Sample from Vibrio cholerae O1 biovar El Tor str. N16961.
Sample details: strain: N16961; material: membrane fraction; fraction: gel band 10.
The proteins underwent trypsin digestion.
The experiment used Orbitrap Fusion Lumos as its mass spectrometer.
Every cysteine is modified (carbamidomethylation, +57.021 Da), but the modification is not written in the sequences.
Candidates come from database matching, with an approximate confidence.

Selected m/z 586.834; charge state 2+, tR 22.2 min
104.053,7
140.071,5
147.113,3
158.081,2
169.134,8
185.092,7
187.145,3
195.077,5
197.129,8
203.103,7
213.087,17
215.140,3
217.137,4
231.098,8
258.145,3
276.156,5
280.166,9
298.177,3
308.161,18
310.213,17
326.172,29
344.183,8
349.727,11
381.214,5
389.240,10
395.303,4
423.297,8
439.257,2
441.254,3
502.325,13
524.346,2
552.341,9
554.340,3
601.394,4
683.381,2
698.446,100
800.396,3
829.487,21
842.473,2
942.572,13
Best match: ETLMPVLLEK (confident, 99%)
Modified residues: none; Chemical formula: C53H93N11O16S; Share of listed intensity explained: 80%; Bond coverage: 8 of 9; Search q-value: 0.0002; Species: Vibrio cholerae
Interpreted peaks: 147.11 (y1 +K), 276.16 (y2 +E), 389.24 (y3 +L), 502.33 (y4 +L), 601.39 (y5 +V), 698.45 (y6 +P), 349.73 (y6^2), 829.49 (y7 +M), 942.57 (y8 +L), 231.10 (b2 +ET), 344.18 (b3 +L), 258.15 (y2-18), 213.09 (b2-18), 326.17 (b3-18), 203.10 (a2), 169.13 (int. PV-28), 187.15 (int. TL-28), 197.13 (int. PV), 215.14 (int. TL), 310.21 (int. PVL), 423.30 (int. PVLL), 441.25 (int. LMPV), 552.34 (int. PVLLE), 104.05 (imm(M))